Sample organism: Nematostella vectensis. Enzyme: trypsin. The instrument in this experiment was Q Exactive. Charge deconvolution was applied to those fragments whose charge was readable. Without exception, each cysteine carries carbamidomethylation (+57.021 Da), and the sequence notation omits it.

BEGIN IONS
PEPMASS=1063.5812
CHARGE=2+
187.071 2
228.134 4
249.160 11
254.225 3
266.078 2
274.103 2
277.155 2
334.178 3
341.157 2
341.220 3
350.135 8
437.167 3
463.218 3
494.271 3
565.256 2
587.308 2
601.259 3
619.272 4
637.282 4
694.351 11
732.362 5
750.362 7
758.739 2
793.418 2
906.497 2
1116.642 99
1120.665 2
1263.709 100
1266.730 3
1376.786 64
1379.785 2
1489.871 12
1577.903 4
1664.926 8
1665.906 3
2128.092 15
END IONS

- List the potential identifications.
  IYGESSLIFPLLVAETFAR
Reliability: 0.99

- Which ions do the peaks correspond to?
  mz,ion
187.071,internal GE
249.160,a2
274.103,internal GES
277.155,b2
334.178,b3
350.135,internal YGE
437.167,internal YGES
463.218,b4
494.271,y4
619.272,b6-H2O
637.282,b6
694.351,y6
732.362,b7-H2O
750.362,b7
793.418,y7
906.497,y8
1116.642,y10
1263.709,y11
1376.786,y12
1489.871,y13

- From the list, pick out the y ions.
  y4, y6, y7, y8, y10, y11, y12 and y13.

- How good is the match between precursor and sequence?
  Calculated m/z 1063.5802 implies an error of +0.9 ppm.

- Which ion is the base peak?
  m/z 1263.709 corresponds to y11, i.e. the last 11 residues (FPLLVAETFAR), charge 1+.

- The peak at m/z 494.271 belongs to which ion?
  The peak at m/z 494.271 is assigned to y4, which represents the last 4 residues (TFAR), charge 1+.